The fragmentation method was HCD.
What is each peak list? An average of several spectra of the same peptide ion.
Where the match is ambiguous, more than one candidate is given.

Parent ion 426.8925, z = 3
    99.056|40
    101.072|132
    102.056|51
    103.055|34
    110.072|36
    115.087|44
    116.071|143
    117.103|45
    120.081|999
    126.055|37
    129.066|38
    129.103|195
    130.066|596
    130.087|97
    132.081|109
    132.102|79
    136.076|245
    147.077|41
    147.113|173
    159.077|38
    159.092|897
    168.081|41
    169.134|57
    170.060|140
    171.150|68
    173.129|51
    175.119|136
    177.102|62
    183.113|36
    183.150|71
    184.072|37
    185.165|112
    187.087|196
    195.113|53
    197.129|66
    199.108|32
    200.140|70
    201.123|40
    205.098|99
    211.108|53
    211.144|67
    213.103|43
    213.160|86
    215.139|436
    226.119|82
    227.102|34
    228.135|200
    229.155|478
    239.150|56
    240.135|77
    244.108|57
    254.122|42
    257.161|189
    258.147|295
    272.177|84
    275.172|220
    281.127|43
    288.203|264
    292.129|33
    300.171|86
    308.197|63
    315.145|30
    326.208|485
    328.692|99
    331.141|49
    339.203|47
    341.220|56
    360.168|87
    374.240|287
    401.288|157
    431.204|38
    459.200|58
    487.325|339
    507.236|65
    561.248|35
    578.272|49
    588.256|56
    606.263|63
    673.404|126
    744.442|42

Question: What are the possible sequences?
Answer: FGSGWAWLVQK, probability 99%

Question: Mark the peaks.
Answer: y1 at 147.113; y2 at 275.172; y3 at 374.240; y4 at 487.325; y5 at 673.404; y6 at 744.442; b2 at 205.098; b3 at 292.129; b6 at 606.263; y1-18 at 129.103; y1-17 at 130.087; y2-18 at 257.161; y2-17 at 258.147; y5-17(2+) at 328.692; b2-18 at 187.087; b4-18 at 331.141; b6-18 at 588.256; a2 at 177.102; a6 at 578.272; internal-GWA at 315.145; internal-LVQ at 341.220; imm Q at 101.072; imm F at 120.081; imm W at 159.092

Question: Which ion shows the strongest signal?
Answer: At m/z 120.081: imm F, corresponding to the immonium ion of phenylalanine.

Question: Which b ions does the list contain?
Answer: b2, b3 and b6.

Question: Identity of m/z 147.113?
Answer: The ion observed at m/z 147.113 is y1. It represents the last residue (K), charge 1+.

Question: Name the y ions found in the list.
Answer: y1, y2, y3, y4, y5 and y6.